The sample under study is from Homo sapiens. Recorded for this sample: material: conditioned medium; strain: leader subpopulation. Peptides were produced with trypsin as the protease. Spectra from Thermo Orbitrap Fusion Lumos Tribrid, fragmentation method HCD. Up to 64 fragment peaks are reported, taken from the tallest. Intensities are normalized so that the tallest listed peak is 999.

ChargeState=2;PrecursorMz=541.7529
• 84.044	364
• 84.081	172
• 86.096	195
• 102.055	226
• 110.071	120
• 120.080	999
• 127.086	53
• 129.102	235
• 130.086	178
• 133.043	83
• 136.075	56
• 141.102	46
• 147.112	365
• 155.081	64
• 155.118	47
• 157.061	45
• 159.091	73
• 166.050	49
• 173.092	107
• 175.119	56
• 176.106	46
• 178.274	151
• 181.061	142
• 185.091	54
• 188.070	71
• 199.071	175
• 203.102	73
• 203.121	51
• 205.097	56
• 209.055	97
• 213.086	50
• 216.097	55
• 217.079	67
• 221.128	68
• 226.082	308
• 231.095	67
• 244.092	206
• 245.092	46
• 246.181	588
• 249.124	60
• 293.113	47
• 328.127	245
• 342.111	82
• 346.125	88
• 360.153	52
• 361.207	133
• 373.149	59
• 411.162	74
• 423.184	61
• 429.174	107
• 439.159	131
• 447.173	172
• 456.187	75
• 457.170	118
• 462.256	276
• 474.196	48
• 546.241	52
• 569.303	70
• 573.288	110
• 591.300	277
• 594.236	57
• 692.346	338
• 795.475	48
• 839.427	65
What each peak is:
* 84.044 = Imm-E-H2O
* 84.081 = Imm-K-NH3
* 102.055 = a1+
* 120.080 = Imm-F
* 129.102 = y1-H2O+
* 130.086 = y1-NH3+
* 147.112 = y1+
* 199.071 = int(TD-H2O)
* 216.097 = a2+
* 217.079 = int(TD)
* 221.128 = int(FT-CO)
* 226.082 = b2-H2O+
* 244.092 = b2+
* 246.181 = y2+
* 249.124 = int(FT)
* 346.125 = int(ETD)
* 361.207 = y3+
* 373.149 = b3-H2O+
* 447.173 = int(TETD)
* 462.256 = y4+
* 474.196 = b4-H2O+
* 573.288 = y5-H2O+
* 591.300 = y5+
* 692.346 = y6+
ID: ENFTETDVK (0.99)
Mods: none | Calculated mass: 1081.4928 Da | Bond coverage: 7 of 8 | Order not shown by the fragments: E1-N2